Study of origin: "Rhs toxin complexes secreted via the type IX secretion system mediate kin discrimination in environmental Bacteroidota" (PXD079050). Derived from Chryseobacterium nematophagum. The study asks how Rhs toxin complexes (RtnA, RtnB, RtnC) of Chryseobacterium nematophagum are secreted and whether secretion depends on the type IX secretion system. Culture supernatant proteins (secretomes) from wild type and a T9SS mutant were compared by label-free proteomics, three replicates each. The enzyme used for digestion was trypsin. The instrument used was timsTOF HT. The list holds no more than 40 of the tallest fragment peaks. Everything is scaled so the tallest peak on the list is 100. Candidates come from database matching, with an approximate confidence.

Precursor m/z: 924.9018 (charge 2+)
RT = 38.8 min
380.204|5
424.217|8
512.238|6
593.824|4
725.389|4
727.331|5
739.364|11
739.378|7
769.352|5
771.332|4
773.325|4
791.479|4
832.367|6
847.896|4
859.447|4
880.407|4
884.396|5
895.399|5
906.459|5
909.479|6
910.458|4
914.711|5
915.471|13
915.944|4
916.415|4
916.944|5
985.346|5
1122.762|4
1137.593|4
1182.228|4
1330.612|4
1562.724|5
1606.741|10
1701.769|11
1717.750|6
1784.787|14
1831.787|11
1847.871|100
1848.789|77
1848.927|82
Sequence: M(ox)NDGMM(ox)LDGLTDVYNK, 0.45; alternatively MNDGM(ox)M(ox)LDGLTDVYNK, 0.30; alternatively M(ox)NDGM(ox)MLDGLTDVYNK, 0.20
These differ only in where the modification sits.
Precursor neutral mass: 1847.789 Da
Marked peaks under the best match: 739.378 [y6] | 909.479 [y8] | 1137.593 [y10] | 1701.769 [y15]